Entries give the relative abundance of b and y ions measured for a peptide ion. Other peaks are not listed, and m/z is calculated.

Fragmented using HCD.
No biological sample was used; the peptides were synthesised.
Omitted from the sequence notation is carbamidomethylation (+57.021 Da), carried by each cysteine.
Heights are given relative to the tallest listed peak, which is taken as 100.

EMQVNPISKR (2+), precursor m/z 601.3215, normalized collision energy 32
175.1190 [53] <y1>, 303.2139 [8] <y2>, 389.1489 [38] <b3>, 390.2459 [22] <y3>, 471.2800 [28] <y8^2>, 600.3828 [100] <y5>, 941.5527 [57] <y8>

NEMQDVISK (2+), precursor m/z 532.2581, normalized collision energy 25
147.1128 [42] <y1>, 234.1448 [24] <y2>, 244.0928 [62] <b2>, 345.1951 [2] <y6^2>, 347.2289 [10] <y3>, 375.1333 [16] <b3>, 410.7153 [8] <y7^2>, 446.2973 [7] <y4>
475.2366 [3] <y8^2>, 503.1919 [2] <b4>, 561.3243 [17] <y5>, 618.2188 [3] <b5>, 689.3828 [41] <y6>, 717.2872 [3] <b6>, 820.4233 [100] <y7>, 830.3713 [2] <b7>
949.4659 [5] <y8>

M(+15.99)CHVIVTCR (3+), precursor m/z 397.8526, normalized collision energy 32
175.1190 [20] <y1>, 218.6023 [2] <y3^2>, 223.0698 [2] <b3^2>, 268.1365 [2] <y4^2>, 272.6040 [2] <b4^2>, 308.0733 [3] <b2>, 335.1496 [18] <y2>, 436.1973 [100] <y3>
442.7422 [1] <y7^2>, 445.1322 [32] <b3>, 522.7575 [2] <y8^2>, 535.2657 [93] <y4>, 544.2006 [26] <b4>, 648.3497 [20] <y5>, 657.2847 [7] <b5>, 747.4182 [5] <y6>